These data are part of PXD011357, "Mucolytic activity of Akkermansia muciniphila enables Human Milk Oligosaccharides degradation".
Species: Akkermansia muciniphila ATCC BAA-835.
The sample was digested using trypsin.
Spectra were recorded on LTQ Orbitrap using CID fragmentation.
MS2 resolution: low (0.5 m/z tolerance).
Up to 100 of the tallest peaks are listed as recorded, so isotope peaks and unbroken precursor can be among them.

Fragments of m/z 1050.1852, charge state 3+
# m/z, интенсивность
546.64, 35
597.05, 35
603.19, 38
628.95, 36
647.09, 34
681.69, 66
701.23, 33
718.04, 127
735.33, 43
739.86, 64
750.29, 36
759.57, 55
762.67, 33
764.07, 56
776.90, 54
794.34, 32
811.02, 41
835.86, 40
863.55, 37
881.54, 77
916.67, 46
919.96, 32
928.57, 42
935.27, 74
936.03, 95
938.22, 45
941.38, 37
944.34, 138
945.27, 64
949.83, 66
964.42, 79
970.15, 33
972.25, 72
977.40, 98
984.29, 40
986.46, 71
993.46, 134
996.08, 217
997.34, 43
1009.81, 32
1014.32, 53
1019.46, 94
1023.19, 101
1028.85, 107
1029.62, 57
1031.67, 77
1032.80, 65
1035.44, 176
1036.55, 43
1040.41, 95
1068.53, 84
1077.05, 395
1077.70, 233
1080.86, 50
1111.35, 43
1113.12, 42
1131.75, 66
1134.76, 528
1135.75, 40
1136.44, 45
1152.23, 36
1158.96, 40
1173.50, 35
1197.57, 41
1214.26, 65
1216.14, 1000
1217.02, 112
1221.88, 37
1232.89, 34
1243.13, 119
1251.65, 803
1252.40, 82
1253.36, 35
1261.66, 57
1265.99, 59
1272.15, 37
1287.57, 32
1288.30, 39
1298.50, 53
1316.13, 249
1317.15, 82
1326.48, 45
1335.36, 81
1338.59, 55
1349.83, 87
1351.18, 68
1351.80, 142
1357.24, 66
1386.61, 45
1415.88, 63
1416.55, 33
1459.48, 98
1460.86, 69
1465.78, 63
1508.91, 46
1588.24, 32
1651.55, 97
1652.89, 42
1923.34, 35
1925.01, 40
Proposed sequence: AFVEAEAYDGPALIIAYSHC[Carbamidomethyl]ISHGINMAK
Est. probability: 0.50
Other possibilities: AFVEAEAYDGPAIIIAYSHC[Carbamidomethyl]ISHGINMAK [0.50]
The sequence fits with Ile and with Leu.
Marked peaks (first sequence):
mz,ion
881.54,b8
1035.44,b10-H2O
1036.55,b10-H2O 13C
1068.53,y20-NH3 2+ or y20-H2O 2+
1077.05,y20 2+
1134.76,y21 2+
1216.14,y22 2+
1251.65,y23 2+
1316.13,y24 2+
1351.80,y25 2+
1465.78,y27 2+